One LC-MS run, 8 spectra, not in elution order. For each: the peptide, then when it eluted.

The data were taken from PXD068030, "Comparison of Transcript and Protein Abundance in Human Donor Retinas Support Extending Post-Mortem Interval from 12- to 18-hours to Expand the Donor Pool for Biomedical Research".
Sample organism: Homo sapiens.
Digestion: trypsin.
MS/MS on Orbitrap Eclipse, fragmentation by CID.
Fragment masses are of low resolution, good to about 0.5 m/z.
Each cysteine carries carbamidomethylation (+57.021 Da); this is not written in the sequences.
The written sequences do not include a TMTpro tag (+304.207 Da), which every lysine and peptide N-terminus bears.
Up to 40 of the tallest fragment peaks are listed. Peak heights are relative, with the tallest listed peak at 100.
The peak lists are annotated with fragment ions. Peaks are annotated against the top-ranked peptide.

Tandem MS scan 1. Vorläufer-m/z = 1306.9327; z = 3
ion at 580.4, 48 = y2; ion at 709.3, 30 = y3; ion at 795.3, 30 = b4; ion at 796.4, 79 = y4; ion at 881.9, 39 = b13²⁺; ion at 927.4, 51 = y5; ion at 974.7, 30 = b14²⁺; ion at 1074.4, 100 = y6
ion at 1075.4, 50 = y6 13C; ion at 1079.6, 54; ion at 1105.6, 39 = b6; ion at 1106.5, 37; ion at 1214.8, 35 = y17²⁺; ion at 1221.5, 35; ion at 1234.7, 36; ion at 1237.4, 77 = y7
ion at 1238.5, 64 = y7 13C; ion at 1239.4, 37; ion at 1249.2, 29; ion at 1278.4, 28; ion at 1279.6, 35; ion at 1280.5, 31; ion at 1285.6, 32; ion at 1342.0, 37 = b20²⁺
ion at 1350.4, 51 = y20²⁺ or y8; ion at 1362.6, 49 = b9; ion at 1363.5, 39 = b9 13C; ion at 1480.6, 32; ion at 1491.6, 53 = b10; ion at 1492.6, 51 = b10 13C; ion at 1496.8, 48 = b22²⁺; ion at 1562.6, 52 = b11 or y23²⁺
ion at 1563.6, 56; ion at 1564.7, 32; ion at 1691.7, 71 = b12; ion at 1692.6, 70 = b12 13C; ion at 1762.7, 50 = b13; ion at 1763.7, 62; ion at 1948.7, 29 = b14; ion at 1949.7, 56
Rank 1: AQQYYFDAAEAEAWM[Oxidation]SEQELYM[Oxidation]MSEEK
Confidence: fairly confident
Next best: -
RT: 104.4 min

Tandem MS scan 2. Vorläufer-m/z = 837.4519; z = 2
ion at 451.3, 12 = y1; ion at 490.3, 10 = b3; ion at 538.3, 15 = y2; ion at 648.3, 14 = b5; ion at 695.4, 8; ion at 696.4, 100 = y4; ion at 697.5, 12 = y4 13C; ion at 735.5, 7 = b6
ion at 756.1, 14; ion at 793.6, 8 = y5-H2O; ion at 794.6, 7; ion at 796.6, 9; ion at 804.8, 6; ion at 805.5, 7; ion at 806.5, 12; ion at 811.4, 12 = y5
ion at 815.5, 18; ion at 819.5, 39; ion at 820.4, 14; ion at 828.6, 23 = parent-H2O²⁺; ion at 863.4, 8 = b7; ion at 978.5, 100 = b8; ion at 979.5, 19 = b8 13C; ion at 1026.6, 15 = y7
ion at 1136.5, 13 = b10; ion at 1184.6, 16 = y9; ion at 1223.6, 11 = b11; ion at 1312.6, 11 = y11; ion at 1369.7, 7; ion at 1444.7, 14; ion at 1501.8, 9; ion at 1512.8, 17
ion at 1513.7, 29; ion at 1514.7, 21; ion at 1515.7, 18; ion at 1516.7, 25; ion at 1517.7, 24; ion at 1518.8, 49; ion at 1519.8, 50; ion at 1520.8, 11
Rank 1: GGAGTSQDGTSK
Confidence: confident
Next best: -
RT: 23.3 min

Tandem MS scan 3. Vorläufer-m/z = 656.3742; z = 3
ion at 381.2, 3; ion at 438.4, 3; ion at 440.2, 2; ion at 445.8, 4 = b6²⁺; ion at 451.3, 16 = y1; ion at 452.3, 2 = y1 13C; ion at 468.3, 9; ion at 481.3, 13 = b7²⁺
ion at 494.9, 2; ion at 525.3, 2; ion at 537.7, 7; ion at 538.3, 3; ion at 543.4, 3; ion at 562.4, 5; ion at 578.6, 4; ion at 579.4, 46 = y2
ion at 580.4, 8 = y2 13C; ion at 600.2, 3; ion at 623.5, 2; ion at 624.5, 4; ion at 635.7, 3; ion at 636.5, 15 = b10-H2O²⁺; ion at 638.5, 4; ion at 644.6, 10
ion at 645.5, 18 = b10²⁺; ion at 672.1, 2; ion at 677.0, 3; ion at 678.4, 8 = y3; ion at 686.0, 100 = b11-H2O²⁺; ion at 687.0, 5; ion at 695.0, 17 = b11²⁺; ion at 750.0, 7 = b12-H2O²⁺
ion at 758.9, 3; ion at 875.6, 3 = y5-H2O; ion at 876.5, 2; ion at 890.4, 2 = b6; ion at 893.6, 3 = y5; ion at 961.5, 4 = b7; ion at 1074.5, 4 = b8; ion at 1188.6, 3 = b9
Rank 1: QEGEAAALNTVQK
Confidence: confident
Next best: -
RT: 46.0 min

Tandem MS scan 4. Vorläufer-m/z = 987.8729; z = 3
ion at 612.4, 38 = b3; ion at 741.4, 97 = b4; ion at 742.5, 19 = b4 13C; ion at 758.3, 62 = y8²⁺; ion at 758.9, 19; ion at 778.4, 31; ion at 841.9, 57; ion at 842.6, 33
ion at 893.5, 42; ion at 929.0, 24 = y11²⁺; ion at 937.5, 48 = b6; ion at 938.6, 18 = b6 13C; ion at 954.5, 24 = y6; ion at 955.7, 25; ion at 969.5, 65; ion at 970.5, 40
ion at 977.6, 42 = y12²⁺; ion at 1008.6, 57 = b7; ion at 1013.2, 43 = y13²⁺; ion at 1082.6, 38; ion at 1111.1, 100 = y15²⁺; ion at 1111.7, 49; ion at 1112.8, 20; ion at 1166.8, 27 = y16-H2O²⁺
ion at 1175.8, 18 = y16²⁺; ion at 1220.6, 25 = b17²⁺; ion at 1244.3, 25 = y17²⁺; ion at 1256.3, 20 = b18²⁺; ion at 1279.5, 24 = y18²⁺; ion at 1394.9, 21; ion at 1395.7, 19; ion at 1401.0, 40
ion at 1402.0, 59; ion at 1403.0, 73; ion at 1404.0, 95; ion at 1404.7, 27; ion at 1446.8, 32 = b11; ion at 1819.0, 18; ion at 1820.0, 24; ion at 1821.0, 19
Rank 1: VAHEPVAPPEDKESESEAK
Confidence: confident
Next best: -
RT: 39.5 min

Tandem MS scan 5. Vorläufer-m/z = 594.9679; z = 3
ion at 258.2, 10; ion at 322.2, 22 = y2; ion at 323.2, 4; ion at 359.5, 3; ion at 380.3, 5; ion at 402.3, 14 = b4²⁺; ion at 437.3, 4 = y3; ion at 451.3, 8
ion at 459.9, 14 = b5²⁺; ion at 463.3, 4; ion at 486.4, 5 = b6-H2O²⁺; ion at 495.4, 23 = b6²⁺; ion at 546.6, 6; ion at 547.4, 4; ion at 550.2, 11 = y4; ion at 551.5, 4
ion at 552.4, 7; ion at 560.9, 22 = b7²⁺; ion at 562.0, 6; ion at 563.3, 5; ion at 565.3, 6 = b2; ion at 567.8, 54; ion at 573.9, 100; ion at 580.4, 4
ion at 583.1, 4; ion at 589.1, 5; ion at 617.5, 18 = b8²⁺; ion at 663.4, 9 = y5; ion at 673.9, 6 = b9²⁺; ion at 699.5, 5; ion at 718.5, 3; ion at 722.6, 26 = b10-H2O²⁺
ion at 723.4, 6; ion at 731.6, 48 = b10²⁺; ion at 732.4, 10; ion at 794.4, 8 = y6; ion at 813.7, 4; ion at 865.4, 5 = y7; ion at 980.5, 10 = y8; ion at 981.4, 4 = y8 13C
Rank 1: IM[Oxidation]HTDAMIIDM[Oxidation]R
Confidence: confident
Next best: -
RT: 44.3 min

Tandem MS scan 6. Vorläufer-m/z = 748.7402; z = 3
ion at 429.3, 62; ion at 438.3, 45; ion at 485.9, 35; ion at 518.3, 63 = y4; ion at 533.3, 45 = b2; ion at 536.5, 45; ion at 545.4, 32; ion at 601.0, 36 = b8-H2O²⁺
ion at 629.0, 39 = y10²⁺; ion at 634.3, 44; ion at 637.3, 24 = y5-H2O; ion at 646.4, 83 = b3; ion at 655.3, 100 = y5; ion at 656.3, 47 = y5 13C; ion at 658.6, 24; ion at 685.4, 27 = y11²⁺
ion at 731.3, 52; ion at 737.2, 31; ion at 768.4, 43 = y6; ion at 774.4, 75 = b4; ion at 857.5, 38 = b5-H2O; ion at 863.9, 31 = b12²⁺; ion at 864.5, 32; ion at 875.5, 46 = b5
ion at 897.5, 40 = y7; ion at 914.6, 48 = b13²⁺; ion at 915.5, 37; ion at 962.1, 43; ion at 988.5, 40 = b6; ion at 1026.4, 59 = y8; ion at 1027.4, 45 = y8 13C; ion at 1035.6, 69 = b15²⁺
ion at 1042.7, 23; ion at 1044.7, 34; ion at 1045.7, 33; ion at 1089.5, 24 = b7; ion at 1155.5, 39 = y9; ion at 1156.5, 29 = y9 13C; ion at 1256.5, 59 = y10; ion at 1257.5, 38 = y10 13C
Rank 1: DLLQTLTEEELHTLER
Confidence: confident
Next best: -
RT: 94.0 min

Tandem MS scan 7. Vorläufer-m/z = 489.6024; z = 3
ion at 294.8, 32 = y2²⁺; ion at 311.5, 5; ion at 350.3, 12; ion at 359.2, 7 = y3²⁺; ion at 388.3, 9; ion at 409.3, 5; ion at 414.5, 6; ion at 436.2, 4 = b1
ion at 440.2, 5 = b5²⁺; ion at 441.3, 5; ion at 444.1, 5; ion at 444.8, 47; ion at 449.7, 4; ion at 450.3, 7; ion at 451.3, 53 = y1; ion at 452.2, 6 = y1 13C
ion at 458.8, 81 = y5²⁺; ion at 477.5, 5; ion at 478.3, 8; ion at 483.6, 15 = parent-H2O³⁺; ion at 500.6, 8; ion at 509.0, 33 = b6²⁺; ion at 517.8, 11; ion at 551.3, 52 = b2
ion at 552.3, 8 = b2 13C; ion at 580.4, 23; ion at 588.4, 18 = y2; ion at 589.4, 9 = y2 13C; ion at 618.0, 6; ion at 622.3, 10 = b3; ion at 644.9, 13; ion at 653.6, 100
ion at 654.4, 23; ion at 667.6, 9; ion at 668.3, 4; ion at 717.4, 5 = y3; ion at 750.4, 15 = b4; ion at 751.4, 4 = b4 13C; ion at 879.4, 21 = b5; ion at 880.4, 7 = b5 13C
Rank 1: MDAQEHK
Confidence: confident
Next best: -
RT: 25.4 min

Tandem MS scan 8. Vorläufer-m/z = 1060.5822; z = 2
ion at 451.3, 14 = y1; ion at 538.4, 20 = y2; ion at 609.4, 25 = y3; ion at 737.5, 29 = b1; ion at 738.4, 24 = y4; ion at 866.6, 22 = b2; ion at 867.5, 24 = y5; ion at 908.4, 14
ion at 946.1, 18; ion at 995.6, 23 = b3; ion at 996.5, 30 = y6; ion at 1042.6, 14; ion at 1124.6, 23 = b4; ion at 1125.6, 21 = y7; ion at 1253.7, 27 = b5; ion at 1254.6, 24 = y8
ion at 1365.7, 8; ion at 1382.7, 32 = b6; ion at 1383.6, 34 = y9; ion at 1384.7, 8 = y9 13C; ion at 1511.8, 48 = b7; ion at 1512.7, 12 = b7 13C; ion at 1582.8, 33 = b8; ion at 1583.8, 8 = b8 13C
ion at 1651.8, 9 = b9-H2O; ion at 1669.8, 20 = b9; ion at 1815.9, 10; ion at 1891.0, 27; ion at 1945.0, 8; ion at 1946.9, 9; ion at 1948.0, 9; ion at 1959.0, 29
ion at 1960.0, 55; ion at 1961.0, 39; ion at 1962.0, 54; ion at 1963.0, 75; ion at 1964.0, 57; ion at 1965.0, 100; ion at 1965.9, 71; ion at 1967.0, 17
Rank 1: KEEEEEEASK
Confidence: confident
Next best: -
RT: 30.4 min